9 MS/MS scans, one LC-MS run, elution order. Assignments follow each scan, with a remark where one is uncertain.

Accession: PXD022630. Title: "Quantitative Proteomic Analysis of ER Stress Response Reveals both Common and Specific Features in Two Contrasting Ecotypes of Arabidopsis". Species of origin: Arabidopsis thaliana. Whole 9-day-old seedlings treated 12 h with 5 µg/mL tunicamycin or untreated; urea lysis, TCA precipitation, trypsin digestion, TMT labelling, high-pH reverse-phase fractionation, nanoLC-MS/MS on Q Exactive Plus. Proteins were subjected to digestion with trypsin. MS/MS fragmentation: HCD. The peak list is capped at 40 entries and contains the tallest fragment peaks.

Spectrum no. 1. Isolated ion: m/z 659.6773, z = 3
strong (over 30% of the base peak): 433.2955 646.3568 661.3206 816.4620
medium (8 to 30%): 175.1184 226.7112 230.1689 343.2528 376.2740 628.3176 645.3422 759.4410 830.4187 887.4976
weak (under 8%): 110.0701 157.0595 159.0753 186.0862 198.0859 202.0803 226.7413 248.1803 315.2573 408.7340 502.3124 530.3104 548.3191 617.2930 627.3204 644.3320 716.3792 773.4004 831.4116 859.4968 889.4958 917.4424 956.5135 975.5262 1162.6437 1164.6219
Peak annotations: y1 376.27; y2 433.30; y3 530.31; b1 343.25; b4 646.36; b5 759.44; b6 816.46; b7 887.50; y4-NH3 627.32; b8-H2O 956.51; a1 315.26; a7 859.50; int. GGA 186.09; int. SGG 202.08; tag ion 230.17
Best candidate: (+229.16)-LTSDLGASSSGGANN(-17.03)GK(+229.16) (55%) / (+229.16)-LTSDLGASSSGGAN(-17.03)NGK(+229.16) (20%)
These differ only in where the modification sits.

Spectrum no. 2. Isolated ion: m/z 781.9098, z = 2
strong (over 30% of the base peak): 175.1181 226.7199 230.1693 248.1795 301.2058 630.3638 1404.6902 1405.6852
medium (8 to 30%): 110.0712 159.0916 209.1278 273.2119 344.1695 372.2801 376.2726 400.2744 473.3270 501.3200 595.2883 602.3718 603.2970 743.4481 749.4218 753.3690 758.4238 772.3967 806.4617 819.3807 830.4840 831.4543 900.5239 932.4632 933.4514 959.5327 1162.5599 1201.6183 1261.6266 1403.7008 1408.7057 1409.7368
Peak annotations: y1 175.12; y5 603.30; y7 819.38; y8 932.46; y10 1162.56; y11 1261.63; b1 301.21; b2 400.27; b3 501.32; b4 630.36; b5 743.45; b6 830.48; b7 959.53; b10 1201.62; y2-NH3 344.17; a1 273.21; a2 372.28; a3 473.33; a4 602.37; prec-H2O²⁺ 772.40; imm(W) 159.09; tag ion 230.17; y8+i 933.45
Best candidate: (+229.16)-AVTELSEAGNWR as its M+1 isotope (99%)
Theoretical neutral mass: 1560.8099 Da

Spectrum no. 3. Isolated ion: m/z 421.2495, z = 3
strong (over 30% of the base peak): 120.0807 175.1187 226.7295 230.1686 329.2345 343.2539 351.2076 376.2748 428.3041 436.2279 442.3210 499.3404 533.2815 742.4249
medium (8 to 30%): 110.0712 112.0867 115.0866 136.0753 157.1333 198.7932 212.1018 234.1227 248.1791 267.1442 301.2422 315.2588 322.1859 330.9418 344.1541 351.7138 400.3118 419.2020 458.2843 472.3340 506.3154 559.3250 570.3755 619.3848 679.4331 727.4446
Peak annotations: y1 175.12; y2 322.19; y3 436.23; y4 533.28; y4²⁺ 267.14; b1 329.23; b2 428.30; b3 499.34; b5 727.44; y3-NH3 419.20; a1 301.24; a2 400.31; int. PN 212.10; imm(R-NH3) 112.09; imm(F) 120.08; tag ion 230.17
Best candidate: (+229.16)-VVALDPNFR as its M+2 isotope (99%)
Theoretical neutral mass: 1258.7237 Da

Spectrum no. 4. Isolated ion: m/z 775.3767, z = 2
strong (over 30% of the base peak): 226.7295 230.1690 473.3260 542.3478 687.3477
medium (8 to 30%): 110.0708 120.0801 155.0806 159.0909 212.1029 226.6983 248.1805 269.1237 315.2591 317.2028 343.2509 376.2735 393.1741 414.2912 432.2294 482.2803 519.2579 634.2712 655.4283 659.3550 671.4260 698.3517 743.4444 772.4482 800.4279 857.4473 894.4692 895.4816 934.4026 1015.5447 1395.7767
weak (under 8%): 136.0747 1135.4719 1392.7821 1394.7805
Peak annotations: y4 393.17; b1 317.20; b2 432.23; b3 519.26; b5 687.35; b6 800.43; b7 857.45; a5 659.36; int. GGP 212.10; int. GGPG 269.12; imm(Y) 136.07; imm(W) 159.09; tag ion 230.17
Best candidate: (+229.16)-SDSPAIGWGGPGGY (99%)
Theoretical neutral mass: 1548.7412 Da; Error: -1.5 ppm

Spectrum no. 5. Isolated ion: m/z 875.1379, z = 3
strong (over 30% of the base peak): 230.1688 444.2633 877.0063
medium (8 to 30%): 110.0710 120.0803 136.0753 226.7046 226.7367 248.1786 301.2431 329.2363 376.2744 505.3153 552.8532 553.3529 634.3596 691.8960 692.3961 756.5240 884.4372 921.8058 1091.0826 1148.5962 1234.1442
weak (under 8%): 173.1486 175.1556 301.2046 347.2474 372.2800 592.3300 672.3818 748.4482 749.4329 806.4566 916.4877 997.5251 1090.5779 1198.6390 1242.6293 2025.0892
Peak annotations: y1 376.27; y2 505.32; y3 634.36; y5²⁺ 552.85; y7²⁺ 691.90; y14²⁺ 1090.58; b1 329.24; b2 444.26; a1 301.24; int. YDK(+229.16)L 749.43; imm(F) 120.08; imm(Y) 136.08; tag ion 230.17; y5²⁺+i 553.35; y7²⁺+i 692.40
Best candidate: (+229.16)-VN(+0.98)FTTGYIDYDK(+229.16)LEEK(+229.16) (99%)
Theoretical neutral mass: 2622.4037 Da; Error: -4.5 ppm

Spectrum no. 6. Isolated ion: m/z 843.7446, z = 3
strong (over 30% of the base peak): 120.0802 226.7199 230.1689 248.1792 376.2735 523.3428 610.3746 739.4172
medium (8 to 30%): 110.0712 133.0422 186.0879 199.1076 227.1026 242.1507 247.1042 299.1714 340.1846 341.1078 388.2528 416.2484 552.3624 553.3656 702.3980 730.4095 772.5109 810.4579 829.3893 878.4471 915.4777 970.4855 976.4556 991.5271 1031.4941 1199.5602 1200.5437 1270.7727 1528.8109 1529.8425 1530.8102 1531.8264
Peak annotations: y1 376.27; y2 523.34; y3 610.37; y4 739.42; y5 810.46; y6 970.49; y9 1199.56; b3 299.17; b9 829.39; b10 976.46; int. GQ 186.09; int. LQ 242.15; imm(F) 120.08; imm(C(cam)) 133.04; tag ion 230.17; y9+i 1200.54
Best candidate: LGQAAMGEAFLLQGGDC(+57.02)AESFK(+229.16) (90%)
Theoretical neutral mass: 2528.2242 Da; Error: -4.8 ppm

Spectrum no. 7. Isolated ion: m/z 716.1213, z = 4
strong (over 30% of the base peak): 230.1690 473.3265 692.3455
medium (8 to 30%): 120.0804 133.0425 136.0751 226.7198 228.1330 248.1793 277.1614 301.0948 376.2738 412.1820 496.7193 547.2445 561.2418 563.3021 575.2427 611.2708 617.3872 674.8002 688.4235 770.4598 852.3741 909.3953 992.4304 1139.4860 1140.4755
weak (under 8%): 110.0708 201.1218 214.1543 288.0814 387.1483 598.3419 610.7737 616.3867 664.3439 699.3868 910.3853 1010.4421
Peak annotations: y1 376.27; y2 473.33; y5 770.46; b3 563.30; b4 692.35; b5 852.37; b6 909.40; b7 1010.44; b8 1139.49; y3-NH3²⁺ 277.16; b7-H2O 992.43; a4 664.34; int. VT 201.12; int. VQ 228.13; int. GDD 288.08; int. VGDD 387.15; imm(C(cam)) 133.04; tag ion 230.17; b6+i 910.39; b8+i 1140.48
Best candidate: (+229.16)-MTTEC(+57.02)GTEVQIVGDDLLVTN(-17.03)PK(+229.16) (20%) / (+229.16)-MTTEC(+57.02)GTEVQ(-17.03)IVGDDLLVTNPK(+229.16) (5%)
These differ only in where the modification sits.

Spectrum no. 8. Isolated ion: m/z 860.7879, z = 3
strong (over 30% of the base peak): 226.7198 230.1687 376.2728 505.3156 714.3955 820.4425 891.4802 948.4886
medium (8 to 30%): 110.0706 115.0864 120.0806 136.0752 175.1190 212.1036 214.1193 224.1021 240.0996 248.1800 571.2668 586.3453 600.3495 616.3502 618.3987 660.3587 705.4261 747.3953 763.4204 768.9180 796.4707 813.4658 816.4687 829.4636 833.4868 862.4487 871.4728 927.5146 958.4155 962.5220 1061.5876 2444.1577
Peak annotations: y1 376.27; y2 505.32; y3 618.40; y4 705.43; y5 833.49; y6 962.52; y7 1061.59; b4 616.35; b5 763.42; b6 820.44; b7 891.48; b8 948.49; y5-NH3 816.47; y15-H2O²⁺ 871.47; int. PSSALD 571.27; imm(F) 120.08; tag ion 230.17
Best candidate: (+229.16)-ASIDFGAGPSSALDVEQSLEK(+229.16) as its M+1 isotope (99%)
Theoretical neutral mass: 2578.3532 Da

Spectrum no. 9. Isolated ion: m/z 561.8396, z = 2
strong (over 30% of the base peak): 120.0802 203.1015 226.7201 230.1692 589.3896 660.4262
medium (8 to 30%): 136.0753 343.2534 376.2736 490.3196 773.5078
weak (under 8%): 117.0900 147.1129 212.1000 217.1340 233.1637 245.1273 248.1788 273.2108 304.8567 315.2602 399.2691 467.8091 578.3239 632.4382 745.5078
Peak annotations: y2 203.10; b1 343.25; b2 490.32; b3 589.39; b4 660.43; b5 773.51; a1 315.26; a4 632.44; a5 745.51; int. FP-CO 217.13; int. FP 245.13; imm(F) 120.08; tag ion 230.17
Best candidate: (+229.16)-LFVAIFPS (99%)
Theoretical neutral mass: 1121.6688 Da; Error: -3.7 ppm